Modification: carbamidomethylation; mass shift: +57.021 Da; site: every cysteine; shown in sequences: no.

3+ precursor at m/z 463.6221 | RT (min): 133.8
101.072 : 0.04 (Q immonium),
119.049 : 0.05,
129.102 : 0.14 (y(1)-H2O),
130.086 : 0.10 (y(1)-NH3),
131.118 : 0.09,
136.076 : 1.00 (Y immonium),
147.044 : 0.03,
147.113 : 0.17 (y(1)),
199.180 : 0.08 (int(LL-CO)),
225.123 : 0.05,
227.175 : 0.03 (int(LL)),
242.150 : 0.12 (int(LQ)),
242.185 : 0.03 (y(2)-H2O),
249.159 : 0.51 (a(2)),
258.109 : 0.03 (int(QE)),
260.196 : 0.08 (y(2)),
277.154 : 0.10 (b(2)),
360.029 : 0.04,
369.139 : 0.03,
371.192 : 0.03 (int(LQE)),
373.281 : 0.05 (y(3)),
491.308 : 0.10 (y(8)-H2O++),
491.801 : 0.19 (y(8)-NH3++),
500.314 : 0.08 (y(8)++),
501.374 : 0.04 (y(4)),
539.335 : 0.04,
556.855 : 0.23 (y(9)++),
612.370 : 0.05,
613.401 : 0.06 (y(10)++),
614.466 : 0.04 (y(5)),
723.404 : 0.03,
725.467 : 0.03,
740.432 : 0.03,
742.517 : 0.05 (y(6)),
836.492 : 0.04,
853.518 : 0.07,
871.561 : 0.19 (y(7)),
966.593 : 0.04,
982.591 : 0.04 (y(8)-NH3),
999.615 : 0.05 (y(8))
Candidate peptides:
1. YLLQEQLKIIK [0.99]
Formula: C66H113N15O17 | Calculated monoisotopic mass: 1387.8439 Da | Explained intensity: 85% | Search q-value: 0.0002 | Measured neutral mass: 1387.844 Da | Stretches of unproven order: none

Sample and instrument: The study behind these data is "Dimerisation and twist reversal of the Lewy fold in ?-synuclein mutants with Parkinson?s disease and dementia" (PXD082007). Sample origin: Homo sapiens. Cleaved with trypsin. Fragmentation type: HCD.